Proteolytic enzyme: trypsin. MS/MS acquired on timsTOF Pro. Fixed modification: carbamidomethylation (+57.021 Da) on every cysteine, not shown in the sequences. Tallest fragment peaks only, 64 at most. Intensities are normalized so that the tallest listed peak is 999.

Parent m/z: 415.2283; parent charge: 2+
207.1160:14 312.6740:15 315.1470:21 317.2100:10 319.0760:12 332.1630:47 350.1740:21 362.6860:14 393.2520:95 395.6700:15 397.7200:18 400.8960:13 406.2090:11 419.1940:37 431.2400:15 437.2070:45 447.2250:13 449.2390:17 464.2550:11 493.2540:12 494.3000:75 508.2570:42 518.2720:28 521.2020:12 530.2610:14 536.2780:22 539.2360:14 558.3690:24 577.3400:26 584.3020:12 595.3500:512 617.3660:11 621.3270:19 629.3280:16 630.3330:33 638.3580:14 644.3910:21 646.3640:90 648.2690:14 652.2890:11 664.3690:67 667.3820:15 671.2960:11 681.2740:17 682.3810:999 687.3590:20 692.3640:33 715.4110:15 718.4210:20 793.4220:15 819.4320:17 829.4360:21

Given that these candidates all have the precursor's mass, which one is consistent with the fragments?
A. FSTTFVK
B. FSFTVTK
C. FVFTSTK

FSTTFVK, candidate A. The b and y ion matches total 5 for A, 2 for B and 1 for C.

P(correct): 99%
Ions assigned:
y3: 393.2520
y4: 494.3000
y5: 595.3500
y6: 682.3810
b4: 437.2070
y5-H2O: 577.3400
y6-H2O: 664.3690
b4-H2O: 419.1940
a2: 207.1160
TTF-H2O internal: 332.1630
TTF internal: 350.1740
TTFV internal: 449.2390